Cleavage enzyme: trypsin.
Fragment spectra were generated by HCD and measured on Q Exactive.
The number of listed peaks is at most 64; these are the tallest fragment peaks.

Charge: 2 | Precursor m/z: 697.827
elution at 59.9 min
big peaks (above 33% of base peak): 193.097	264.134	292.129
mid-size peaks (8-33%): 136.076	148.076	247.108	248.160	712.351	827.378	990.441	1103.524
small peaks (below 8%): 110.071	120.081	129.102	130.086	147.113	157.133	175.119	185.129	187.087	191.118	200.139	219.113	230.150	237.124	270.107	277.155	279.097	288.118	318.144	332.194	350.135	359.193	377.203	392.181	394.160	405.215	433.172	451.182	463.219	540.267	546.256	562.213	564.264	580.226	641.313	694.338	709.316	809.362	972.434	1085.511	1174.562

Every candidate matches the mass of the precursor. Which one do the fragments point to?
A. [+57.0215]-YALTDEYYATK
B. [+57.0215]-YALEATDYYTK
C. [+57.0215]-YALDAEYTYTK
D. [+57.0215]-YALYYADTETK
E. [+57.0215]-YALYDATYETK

E

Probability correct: 85%
Labelled peaks: 129.102 = y1-18 | 130.086 = y1-17 | 136.076 = Y immonium | 147.113 = y1 | 157.133 = int AL-28 | 185.129 = int AL | 193.097 = a1 | 230.150 = y2-18 | 248.160 = y2 | 264.134 = a2 | 270.107 = int DAT-18 | 277.155 = int LY | 279.097 = int YD | 288.118 = int DAT | 292.129 = b2 | 350.135 = int YDA | 359.193 = y3-18 | 377.203 = y3 | 392.181 = int LYD | 394.160 = int TYE | 405.215 = b3 | 451.182 = int YDAT | 463.219 = int ALYD | 540.267 = y4 | 641.313 = y5 | 694.338 = y6-18 | 712.351 = y6 | 809.362 = y7-18 | 827.378 = y7 | 972.434 = y8-18 | 990.441 = y8 | 1085.511 = y9-18 | 1103.524 = y9 | 1174.562 = y10